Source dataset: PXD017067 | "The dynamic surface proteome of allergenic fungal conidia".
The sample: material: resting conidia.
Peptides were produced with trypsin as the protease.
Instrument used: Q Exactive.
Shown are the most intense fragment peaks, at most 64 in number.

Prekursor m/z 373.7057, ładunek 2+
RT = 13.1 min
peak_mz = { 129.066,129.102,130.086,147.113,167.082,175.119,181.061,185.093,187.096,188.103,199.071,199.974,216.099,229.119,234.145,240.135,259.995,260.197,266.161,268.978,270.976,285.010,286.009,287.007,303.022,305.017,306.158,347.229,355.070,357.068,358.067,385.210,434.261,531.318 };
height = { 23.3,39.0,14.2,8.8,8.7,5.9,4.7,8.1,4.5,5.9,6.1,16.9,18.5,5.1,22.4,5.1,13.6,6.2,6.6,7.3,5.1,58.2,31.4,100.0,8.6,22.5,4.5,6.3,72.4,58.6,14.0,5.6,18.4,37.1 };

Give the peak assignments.
147.11 is y(1) +K, 234.15 is y(2) +S, 347.23 is y(3) +L, 434.26 is y(4) +S, 531.32 is y(5) +P, 266.16 is y(5)^2+, 216.10 is b(2) +TN, 129.10 is y(1)-H2O, 130.09 is y(1)-NH3, 199.07 is b(2)-NH3, 188.10 is a(2), 385.21 is PSLS internal

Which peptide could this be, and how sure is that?
TNPSLSK
Estimated confidence: firm

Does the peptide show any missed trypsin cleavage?
It has none.

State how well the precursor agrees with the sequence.
From the calculated m/z, 373.7058, an error of -0.2 ppm follows.